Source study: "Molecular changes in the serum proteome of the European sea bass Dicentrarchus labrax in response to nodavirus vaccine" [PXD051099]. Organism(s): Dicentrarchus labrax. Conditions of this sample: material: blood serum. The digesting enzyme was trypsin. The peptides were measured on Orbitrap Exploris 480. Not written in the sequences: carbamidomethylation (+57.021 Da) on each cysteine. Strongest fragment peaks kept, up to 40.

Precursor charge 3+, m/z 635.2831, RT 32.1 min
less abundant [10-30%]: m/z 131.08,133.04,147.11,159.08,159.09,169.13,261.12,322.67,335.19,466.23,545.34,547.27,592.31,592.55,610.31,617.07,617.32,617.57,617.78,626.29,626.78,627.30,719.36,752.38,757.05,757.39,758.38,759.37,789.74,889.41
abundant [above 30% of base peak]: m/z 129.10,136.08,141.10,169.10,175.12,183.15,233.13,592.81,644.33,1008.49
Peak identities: 175.12 is y1+ +R, 547.27 is y3+ +WW, 644.33 is y4+ +P, 322.67 is y4++, 758.38 is y5+ +N, 889.41 is y6+ +M, 159.08 is b2+ +AS, 627.30 is y4-NH3+, 131.08 is a2+, 133.04 is imm(C(cam)), 159.09 is imm(W)
Likeliest peptide: ASCSHTNKEMNPWWR
Posterior probability: 0.90
Also possible: none
Modifications: only the fixed ones
Monoisotopic mass: 1902.8254 Da
Precursor mass error: +1.1 ppm
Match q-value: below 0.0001
Source protein: Fucose binding lectin (B5AXH0)
Position in protein: 204-218